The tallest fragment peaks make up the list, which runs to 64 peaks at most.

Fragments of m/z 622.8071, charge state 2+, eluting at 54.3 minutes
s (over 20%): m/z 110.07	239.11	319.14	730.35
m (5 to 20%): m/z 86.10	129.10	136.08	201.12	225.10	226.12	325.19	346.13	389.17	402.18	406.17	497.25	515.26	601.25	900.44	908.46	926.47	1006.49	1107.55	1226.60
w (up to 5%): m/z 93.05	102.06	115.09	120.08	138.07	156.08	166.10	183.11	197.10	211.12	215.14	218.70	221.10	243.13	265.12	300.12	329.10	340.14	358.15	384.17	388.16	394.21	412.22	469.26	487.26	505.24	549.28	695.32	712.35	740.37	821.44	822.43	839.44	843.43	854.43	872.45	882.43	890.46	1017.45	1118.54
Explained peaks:
- y2+ +HY, 319.14
- y3+ +S, 406.17
- y4+ +V, 505.24
- y6+ +PQ, 730.35
- y7+ +L, 843.43
- y8+ +Y, 1006.49
- y9+ +T, 1107.55
- b2+ +HT, 239.11
- b3+ +Y, 402.18
- b4+ +L, 515.26
- b6+ +PQ, 740.37
- b7+ +V, 839.44
- b8+ +S, 926.47
- y3-H2O+, 388.16
- y6-H2O+, 712.35
- b2-H2O+, 221.10
- b3-H2O+, 384.17
- b4-H2O+, 497.25
- b7-H2O+, 821.44
- b7-NH3+, 822.43
- b8-H2O+, 908.46
- a2+, 211.12
- a4+, 487.26
- int. SH-CO, 197.10
- int. SH, 225.10
- int. PQ, 226.12
- int. TY, 265.12
- int. PQV, 325.19
- int. PQVS, 412.22
- int. PQVSH, 549.28
- imm L/I, 86.10
- imm H, 110.07
- imm Y, 136.08
Putative peptide: HTYLPQVSHY
Est. probability: 99%
Alternatives: n/a
Modifications: none; Formula: C58H81N15O16; Calculated monoisotopic mass: 1243.5986 Da; Precursor error: +0.9 ppm; Backbone bonds with an ion: 7 of 9; Protein match: Exocyst complex component 6B (EXOC6B, Q9Y2D4); Organism: Homo sapiens; Residues whose order the peaks leave open: P5-Q6, H9-Y10

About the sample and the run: The material is from Homo sapiens. Sample conditions: extract: MHC class I immunoprecipitated peptides. Take into account that no protease digestion was applied to these peptides. The mass spectrometer was orbitrap.